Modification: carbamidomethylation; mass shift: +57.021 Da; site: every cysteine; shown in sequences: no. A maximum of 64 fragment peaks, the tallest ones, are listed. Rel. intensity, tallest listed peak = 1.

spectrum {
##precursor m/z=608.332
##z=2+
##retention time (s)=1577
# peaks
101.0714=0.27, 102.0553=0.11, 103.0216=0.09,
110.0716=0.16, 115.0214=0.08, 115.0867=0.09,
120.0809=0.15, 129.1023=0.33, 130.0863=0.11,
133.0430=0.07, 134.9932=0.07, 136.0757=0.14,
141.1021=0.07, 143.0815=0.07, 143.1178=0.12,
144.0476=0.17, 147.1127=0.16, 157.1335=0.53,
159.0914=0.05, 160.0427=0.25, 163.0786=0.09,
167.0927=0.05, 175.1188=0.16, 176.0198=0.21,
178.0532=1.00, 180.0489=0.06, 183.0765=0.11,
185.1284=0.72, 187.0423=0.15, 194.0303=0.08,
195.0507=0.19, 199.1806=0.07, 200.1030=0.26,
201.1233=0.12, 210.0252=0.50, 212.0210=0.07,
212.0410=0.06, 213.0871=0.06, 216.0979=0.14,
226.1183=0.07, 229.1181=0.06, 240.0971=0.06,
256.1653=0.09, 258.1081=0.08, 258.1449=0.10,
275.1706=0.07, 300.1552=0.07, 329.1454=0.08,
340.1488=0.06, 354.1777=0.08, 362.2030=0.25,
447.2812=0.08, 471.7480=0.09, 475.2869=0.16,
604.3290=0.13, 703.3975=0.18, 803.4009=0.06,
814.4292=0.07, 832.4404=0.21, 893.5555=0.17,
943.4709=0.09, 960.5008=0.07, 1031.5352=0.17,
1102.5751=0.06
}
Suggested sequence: LAAQEVELSQK (99%)
Calculated mass: 1214.6507 Da
Explained intensity: 41%
Cleavages seen: 10 of 10
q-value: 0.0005
Observed mass: 1214.649 Da
Explained peaks: 101.0714 [immonium Q]; 102.0553 [immonium E]; 129.1023 [y(1)-H2O]; 130.0863 [y(1)-NH3]; 147.1127 [y(1)]; 157.1335 [a(2)]; 185.1284 [b(2)]; 256.1653 [b(3)]; 258.1449 [y(2)-NH3]; 275.1706 [y(2)]; 329.1454 [internal AQE]; 362.2030 [y(3)]; 471.7480 [y(8)-H2O++]; 475.2869 [y(4)]; 604.3290 [y(5)]; 703.3975 [y(6)]; 814.4292 [y(7)-H2O]; 832.4404 [y(7)]; 943.4709 [y(8)-NH3]; 960.5008 [y(8)]; 1031.5352 [y(9)]; 1102.5751 [y(10)]

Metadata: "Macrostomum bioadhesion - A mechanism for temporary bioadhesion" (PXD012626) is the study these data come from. The sample originates from Macrostomum lignano. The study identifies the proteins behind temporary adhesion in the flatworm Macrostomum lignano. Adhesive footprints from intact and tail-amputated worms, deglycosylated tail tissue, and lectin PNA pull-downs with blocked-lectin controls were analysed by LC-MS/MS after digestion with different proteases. Sample conditions: strain: DV1; material: adhesive footprints. Protease: trypsin. Mass spectrometer Q Exactive, fragmentation HCD.